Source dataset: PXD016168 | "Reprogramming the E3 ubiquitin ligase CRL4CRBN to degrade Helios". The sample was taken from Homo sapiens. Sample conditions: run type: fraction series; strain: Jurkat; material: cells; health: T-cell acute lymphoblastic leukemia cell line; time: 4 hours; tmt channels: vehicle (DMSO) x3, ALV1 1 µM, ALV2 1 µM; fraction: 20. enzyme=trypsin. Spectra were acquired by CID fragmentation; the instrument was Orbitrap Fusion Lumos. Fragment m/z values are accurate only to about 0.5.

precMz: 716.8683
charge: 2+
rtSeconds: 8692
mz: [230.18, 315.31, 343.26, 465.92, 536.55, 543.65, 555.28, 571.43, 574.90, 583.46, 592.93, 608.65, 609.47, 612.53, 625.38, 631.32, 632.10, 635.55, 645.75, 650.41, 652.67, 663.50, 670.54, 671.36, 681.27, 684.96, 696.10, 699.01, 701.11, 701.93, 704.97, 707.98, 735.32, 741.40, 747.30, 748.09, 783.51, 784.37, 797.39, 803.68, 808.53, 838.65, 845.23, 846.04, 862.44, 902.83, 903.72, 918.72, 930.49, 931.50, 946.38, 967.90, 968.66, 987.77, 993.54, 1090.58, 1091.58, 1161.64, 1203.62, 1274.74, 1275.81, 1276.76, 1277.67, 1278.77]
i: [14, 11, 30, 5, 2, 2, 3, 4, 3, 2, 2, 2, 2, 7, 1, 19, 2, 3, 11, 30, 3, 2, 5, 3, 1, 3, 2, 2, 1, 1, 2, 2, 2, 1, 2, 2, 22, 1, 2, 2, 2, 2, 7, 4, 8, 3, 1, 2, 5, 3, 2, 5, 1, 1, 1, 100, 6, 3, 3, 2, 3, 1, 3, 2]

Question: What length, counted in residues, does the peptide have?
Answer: 10 residues.

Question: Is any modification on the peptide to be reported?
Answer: The answer is yes: a TMT 6/10/11-plex tag on the N-terminus and carbamidomethylation on C7.

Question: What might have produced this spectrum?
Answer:
1. [TMT6plex]-IPMPDFC[Carbamidomethyl]APR (confidence 99%)

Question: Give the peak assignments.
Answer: 343.26: y3, 650.41: y5, 862.44: y7, 1090.58: y9, 571.43: b3, 783.51: b5, 930.49: b6, 1161.64: b8, 747.30: y6-H2O, 315.31: a1, 707.98: parent-H2O 2+, 784.37: b5 M+1, 931.50: b6 M+1, 1091.58: y9 M+1